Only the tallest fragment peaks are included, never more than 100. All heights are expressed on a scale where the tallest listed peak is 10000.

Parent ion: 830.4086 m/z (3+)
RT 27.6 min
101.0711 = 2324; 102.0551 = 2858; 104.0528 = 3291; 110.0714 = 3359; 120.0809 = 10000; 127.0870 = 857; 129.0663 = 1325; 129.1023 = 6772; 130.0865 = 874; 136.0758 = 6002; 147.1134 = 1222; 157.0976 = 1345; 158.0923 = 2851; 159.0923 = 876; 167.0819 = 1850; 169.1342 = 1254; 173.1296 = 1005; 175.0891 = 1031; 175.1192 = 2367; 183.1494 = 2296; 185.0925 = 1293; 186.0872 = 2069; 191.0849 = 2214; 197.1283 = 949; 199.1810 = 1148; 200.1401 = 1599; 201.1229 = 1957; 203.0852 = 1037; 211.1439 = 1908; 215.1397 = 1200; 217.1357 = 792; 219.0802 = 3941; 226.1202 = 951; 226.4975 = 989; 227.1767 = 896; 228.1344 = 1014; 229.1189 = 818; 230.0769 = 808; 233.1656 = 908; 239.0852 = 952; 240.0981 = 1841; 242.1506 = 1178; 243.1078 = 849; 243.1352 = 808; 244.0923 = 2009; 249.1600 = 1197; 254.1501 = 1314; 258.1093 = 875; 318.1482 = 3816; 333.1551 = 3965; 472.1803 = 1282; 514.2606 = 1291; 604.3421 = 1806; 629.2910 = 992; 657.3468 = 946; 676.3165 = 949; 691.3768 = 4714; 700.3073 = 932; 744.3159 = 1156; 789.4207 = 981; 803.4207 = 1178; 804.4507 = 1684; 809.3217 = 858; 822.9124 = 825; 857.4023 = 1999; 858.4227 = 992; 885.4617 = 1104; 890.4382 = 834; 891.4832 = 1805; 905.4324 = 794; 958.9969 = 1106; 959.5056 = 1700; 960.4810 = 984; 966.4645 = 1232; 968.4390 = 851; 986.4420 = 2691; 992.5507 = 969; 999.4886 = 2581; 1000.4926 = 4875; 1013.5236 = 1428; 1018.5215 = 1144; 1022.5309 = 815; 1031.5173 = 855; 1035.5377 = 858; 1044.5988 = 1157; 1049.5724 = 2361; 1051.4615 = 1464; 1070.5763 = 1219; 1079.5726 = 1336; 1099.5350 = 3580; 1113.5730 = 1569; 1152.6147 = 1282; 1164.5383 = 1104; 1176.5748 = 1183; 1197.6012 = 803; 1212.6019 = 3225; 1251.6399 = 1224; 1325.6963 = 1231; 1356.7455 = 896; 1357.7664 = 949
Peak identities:
y1	147.1134
y4	514.2606
y5	629.2910
y6	744.3159
y7	857.4023
y8	986.4420
y9	1099.5350
y10	1212.6019
y11	1325.6963
b2	219.0802
b3	318.1482
b8	809.3217
b11	1164.5383
y1-H2O	129.1023
y1-NH3	130.0865
y8-H2O	968.4390
b3-CH4SO	254.1501
a2	191.0849
GGD internal	230.0769
imm. E	102.0551
imm. M	104.0528
imm. H	110.0714
imm. F	120.0809
What it could be:
#1 M(+15.99)AVFGGDDLELILLELDDETHK (prob. 99%)
Formula: C109H173N25O39S
Precursor mass error: -0.1 ppm
Explained intensity: 34%
Protein's organism: Saccharomyces cerevisiae
Precursor neutral mass: 2488.204 Da

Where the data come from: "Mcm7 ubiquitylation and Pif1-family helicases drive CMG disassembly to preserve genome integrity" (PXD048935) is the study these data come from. The sample was sourced from Saccharomyces cerevisiae. Conditions of this sample: strain: W303 background; material: cell extract immunoprecipitate; time: mid S-phase; extract: IgG immunoprecipitation, gel lane cut into 40 slices. The protease used was trypsin. MS used: Orbitrap Exploris 480.